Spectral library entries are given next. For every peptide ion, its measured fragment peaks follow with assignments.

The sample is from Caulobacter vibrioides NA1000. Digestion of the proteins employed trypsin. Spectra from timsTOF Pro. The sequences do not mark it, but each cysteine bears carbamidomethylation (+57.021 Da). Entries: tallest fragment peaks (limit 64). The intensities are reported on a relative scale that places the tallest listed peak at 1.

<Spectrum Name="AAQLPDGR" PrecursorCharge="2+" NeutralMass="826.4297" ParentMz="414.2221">
<mz_array>198.135 214.156 215.107 222.615 232.131 232.142 253.083 272.140 279.138 287.133 289.101 299.126 304.173 306.145 308.165 313.159 314.117 327.623 330.127 337.153 338.183 346.727 347.168 353.182 356.218 356.696 362.196 366.181 368.226 383.222 384.187 384.227 386.160 409.172 409.189 427.173 427.194 428.183 430.261 434.222 437.223 440.131 444.219 453.243 493.226 493.279 515.302 540.284 557.280 557.304 567.289 597.306 598.320 628.341 667.348 668.340 685.304 685.364 701.473 713.410 733.377 734.347 756.407 768.382</mz_array>
<intensity_array>0.03 0.04 0.03 0.07 0.08 0.14 0.02 0.03 0.02 0.02 0.02 0.02 0.02 0.02 0.02 0.05 0.02 0.02 0.03 0.02 0.03 0.03 0.03 0.02 0.03 0.03 0.03 0.03 0.02 0.02 0.02 0.03 0.03 0.04 0.05 0.02 0.18 0.05 0.02 0.02 0.03 0.02 1.00 0.02 0.02 0.02 0.02 0.06 0.07 0.58 0.05 0.02 0.02 0.02 0.07 0.17 0.02 0.33 0.02 0.02 0.07 0.02 0.02 0.03</intensity_array>
<ann>"" "" "" "y4(2+)" "" "y2" "" "" "" "" "" "" "" "" "" "" "" "" "" "" "" "" "y3" "" "" "" "" "" "" "" "" "b4" "" "" "" "" "y4-NH3" "" "" "" "" "" "y4" "" "" "" "" "y5-NH3" "" "y5" "" "" "" "" "y6-H2O" "y6-NH3" "" "y6" "" "" "" "" "y7" ""</ann>
</Spectrum>
Chance of being right: 99%

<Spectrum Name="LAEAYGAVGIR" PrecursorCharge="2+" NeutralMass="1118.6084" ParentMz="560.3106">
<mz_array>242.145 244.093 257.163 314.171 325.083 343.207 345.226 353.983 365.159 369.185 370.184 379.143 419.221 428.768 444.284 461.816 464.215 466.726 468.253 474.186 492.240 494.766 498.291 501.222 503.255 507.787 511.254 515.333 520.292 528.749 545.154 548.267 551.305 563.319 572.354 574.354 584.348 614.317 619.286 647.318 660.861 676.321 687.328 733.345 735.418 747.369 768.534 790.421 801.487 806.452 809.357 811.366 822.421 834.478 837.472 848.437 891.477 904.493 917.493 933.501 936.484 950.218 990.336 1006.525</mz_array>
<intensity_array>0.09 0.09 0.09 0.25 0.09 0.13 0.30 0.14 0.11 0.09 0.09 0.09 0.13 0.10 0.10 0.08 0.14 0.10 0.12 0.10 0.09 0.08 0.07 0.10 0.10 0.08 0.10 0.12 0.07 0.08 0.09 0.20 0.11 0.13 0.67 0.16 0.11 0.20 0.12 0.11 0.10 0.12 0.09 0.08 1.00 0.09 0.08 0.07 0.07 0.44 0.18 0.11 0.18 0.08 0.09 0.09 0.09 0.09 0.10 0.11 0.21 0.19 0.08 0.40</intensity_array>
<ann>"" "" "" "b3" "" "" "y3" "" "" "" "" "" "" "" "" "" "" "" "y9(2+)" "" "" "y10-H2O(2+)" "" "" "" "" "" "y5" "" "" "" "b5" "precursor-H2O(2+)" "" "y6" "" "" "" "" "" "" "b7" "" "" "y7" "" "" "" "" "y8" "" "" "" "" "" "" "" "" "y9-H2O" "" "" "" "" "y10"</ann>
</Spectrum>
Chance of being right: 99%

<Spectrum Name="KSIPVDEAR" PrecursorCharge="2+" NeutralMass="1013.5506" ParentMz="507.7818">
<mz_array>198.170 246.154 255.145 267.169 281.193 293.197 294.184 299.208 311.205 312.178 329.217 333.176 343.678 347.663 372.222 375.199 376.209 377.194 378.693 398.279 400.219 400.713 403.246 410.766 421.172 428.266 437.249 450.772 458.752 464.232 464.273 476.281 482.238 489.780 498.780 499.265 505.902 515.331 515.346 525.335 545.335 554.279 589.301 616.314 638.398 657.373 668.345 669.329 686.347 686.376 700.446 746.344 751.408 769.402 771.466 771.487 774.370 774.392 799.426 799.440 882.536 886.458 887.489 998.559</mz_array>
<intensity_array>0.02 0.02 0.02 0.02 0.01 0.03 0.04 0.03 0.03 0.01 0.13 0.01 0.03 0.01 0.01 0.03 0.02 0.02 0.01 0.01 0.02 0.02 0.02 0.02 0.02 0.02 0.02 0.02 0.02 0.02 0.01 0.01 0.04 0.03 0.02 0.08 0.02 0.02 0.02 0.01 0.01 0.02 0.07 0.05 0.01 0.02 0.02 0.05 1.00 0.05 0.03 0.02 0.03 0.04 0.02 0.05 0.03 0.02 0.05 0.07 0.02 0.28 0.06 0.02</intensity_array>
<ann>"" "y2" "" "" "" "" "" "" "b3-H2O" "b6-NH3(2+)" "b3" "" "y6(2+)" "" "" "y3" "b7-H2O(2+)" "" "" "" "y7(2+)" "" "" "" "" "" "" "" "" "" "" "" "" "" "precursor-H2O(2+)" "precursor-NH3(2+)" "" "" "" "b5" "" "" "y5" "" "" "" "y6-H2O" "y6-NH3" "y6" "" "" "" "b7-H2O" "b7" "" "" "" "" "y7" "" "" "y8" "" ""</ann>
</Spectrum>
Chance of being right: 99%

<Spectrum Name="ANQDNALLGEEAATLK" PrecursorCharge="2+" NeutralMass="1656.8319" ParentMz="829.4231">
<mz_array>227.078 314.147 339.095 358.136 361.243 362.253 412.149 429.173 432.283 438.164 480.616 481.161 483.151 498.186 503.317 509.163 509.204 526.194 543.212 543.223 569.224 571.234 580.214 581.182 596.235 597.226 598.316 613.296 614.250 656.315 667.259 692.288 693.286 710.302 710.313 754.362 761.395 762.409 789.737 790.374 795.390 800.417 811.913 814.397 818.423 820.899 820.935 821.512 823.388 840.416 867.970 880.408 931.507 1044.590 1045.615 1055.540 1055.589 1115.646 1116.617 1229.672 1344.701 1472.749 1641.821 1657.839</mz_array>
<intensity_array>0.05 0.05 0.03 0.05 0.07 0.04 0.06 0.06 0.11 0.03 0.04 0.03 0.07 0.04 0.12 0.03 0.06 0.09 0.07 0.09 0.04 0.05 0.04 0.05 0.05 0.27 0.05 0.04 0.19 0.08 0.04 0.05 0.08 0.11 0.14 0.04 0.07 0.13 0.03 0.04 0.07 0.15 0.04 0.03 1.00 0.05 0.04 0.05 0.21 0.21 0.04 0.05 0.29 0.28 0.06 0.04 0.04 0.09 0.06 0.13 0.10 0.26 0.16 0.47</intensity_array>
<ann>"" "b3" "" "int. NQD" "y3" "" "b4-NH3" "b4" "y4" "" "" "" "" "" "y5" "" "" "b5-NH3" "b5" "" "" "" "" "" "b6-H2O" "b6-NH3" "" "" "b6" "" "" "" "" "" "b7-NH3" "" "y7" "" "" "" "" "y8-H2O" "" "" "y8" "precursor-NH3(2+)" "" "" "b8-NH3" "b8" "" "b9-NH3" "y9" "y10" "" "" "" "y11" "" "y12" "y13" "y14" "" "precursor"</ann>
</Spectrum>
Chance of being right: 99%

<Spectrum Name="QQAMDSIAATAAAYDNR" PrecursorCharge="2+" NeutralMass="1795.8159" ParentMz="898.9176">
<mz_array>222.092 270.182 293.124 307.138 318.123 326.146 326.226 328.157 397.172 404.191 413.258 414.237 487.301 535.207 557.208 568.254 570.293 576.215 579.793 614.263 645.239 661.265 664.841 684.806 709.336 710.322 726.268 733.871 737.879 739.277 739.304 780.360 785.342 787.372 811.480 814.388 814.438 816.459 843.380 869.420 881.412 882.430 889.915 890.405 891.136 891.432 891.905 894.424 894.927 902.443 903.949 906.950 912.926 954.453 1023.496 1024.505 1088.496 1095.506 1165.568 1338.641 1787.933 1794.890 1795.728 1796.834</mz_array>
<intensity_array>0.05 0.06 0.05 0.05 0.06 0.04 0.06 0.08 0.06 0.10 0.05 0.05 0.04 0.06 0.06 0.06 0.07 0.04 0.06 0.05 0.06 0.05 0.05 0.04 0.06 0.06 0.05 0.04 0.04 0.05 0.07 0.15 0.05 0.06 0.06 0.07 0.17 0.05 0.05 0.06 0.16 0.06 0.32 0.06 0.04 0.09 0.08 0.05 0.08 0.07 0.13 0.05 0.05 0.11 0.06 0.06 0.07 0.06 0.05 0.08 0.08 0.66 0.20 1.00</intensity_array>
<ann>"" "" "" "" "" "" "" "b3" "" "y3" "" "" "" "" "b5-NH3" "" "" "" "" "" "" "b6" "" "" "y6" "" "" "" "" "" "" "y7" "" "" "" "" "" "" "" "" "y8" "" "precursor-H2O(2+)" "precursor-NH3(2+)" "" "" "" "" "" "" "" "" "" "" "y10" "y10+i" "b11" "" "" "y13" "" "" "" "precursor"</ann>
</Spectrum>
Chance of being right: 99%

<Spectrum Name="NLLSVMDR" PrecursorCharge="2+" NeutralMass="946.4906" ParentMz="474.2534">
<mz_array>246.153 283.108 287.138 315.060 320.985 325.146 341.220 351.934 355.164 361.185 375.197 376.204 377.326 382.688 383.680 396.161 401.722 404.157 416.030 421.188 424.891 443.236 444.688 450.198 454.208 456.226 459.244 460.279 466.254 466.726 469.758 520.256 531.786 540.261 550.271 552.287 560.346 566.288 573.232 588.174 600.314 601.304 607.286 607.327 609.831 617.267 627.819 636.857 645.346 645.867 649.292 650.840 682.260 697.361 702.366 704.357 705.403 720.369 726.423 786.384 797.458 798.470 843.426 860.402</mz_array>
<intensity_array>0.09 0.08 0.10 0.08 0.08 0.11 0.18 0.10 0.07 0.11 0.09 0.17 0.11 0.10 0.20 0.09 0.09 0.15 0.10 0.08 0.11 0.11 0.10 0.09 0.10 0.12 0.07 0.08 0.09 0.07 0.11 0.17 0.09 0.15 0.07 0.08 0.07 0.09 0.09 0.11 0.09 0.09 0.96 0.12 0.29 0.13 0.09 0.18 0.23 0.19 0.11 0.08 0.09 0.10 0.12 0.08 0.10 1.00 0.09 0.07 0.08 0.10 0.08 0.09</intensity_array>
<ann>"" "" "" "" "" "" "b3" "" "" "" "" "" "" "" "" "" "" "y3-NH3" "" "y3" "" "" "" "" "" "" "" "" "" "" "" "y4" "" "" "" "" "" "" "" "" "" "" "y5" "" "" "" "" "" "" "" "" "" "" "" "y6-H2O" "" "" "y6" "" "" "" "" "" ""</ann>
</Spectrum>
Chance of being right: 95%